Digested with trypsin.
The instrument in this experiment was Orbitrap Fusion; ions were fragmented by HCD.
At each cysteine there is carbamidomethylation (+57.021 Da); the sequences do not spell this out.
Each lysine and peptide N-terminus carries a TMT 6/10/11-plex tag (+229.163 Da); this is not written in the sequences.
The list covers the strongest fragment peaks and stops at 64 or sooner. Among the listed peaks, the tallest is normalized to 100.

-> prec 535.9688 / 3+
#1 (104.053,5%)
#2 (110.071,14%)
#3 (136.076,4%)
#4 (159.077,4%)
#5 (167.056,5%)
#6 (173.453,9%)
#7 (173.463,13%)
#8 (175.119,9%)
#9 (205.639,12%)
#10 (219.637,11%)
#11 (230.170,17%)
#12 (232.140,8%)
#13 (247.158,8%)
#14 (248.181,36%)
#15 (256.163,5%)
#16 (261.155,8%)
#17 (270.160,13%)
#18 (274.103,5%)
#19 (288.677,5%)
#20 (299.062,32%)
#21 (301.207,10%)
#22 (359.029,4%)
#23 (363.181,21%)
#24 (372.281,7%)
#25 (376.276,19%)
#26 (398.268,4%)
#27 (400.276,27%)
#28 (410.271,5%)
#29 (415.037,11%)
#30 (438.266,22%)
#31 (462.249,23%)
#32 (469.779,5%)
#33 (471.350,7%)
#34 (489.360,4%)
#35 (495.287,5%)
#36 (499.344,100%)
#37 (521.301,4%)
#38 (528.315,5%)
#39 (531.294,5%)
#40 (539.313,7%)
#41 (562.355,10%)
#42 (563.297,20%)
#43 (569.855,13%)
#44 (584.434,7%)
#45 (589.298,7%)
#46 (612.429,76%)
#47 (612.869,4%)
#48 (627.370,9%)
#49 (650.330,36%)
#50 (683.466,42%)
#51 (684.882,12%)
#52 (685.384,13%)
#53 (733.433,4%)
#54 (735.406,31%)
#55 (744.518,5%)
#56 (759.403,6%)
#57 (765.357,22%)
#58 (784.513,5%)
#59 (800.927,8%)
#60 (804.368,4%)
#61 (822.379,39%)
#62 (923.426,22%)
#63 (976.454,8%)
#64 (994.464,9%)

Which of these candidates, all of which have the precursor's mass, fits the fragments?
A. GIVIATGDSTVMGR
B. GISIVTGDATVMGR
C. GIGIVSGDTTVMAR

A, which is GIVIATGDSTVMGR. Matching the b and y ions to the spectrum gives 15 for A, 6 for B and 2 for C.

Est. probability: 0.99
Ion assignments: b3 499.344; b4 612.429; b5 683.466; y8 822.379; y6 650.330; b2 400.276; y4 462.249; y7 765.357; y9 923.426; y3 363.181; y5 563.297; intact tag 230.170; y10 994.464; y1 175.119; y10-H2O 976.454; y2 232.140; a3 471.350; a4 584.434; a2 372.281; TGD internal 274.103; b6 784.513; imm(M) 104.053; TG internal 159.077; y8-H2O 804.368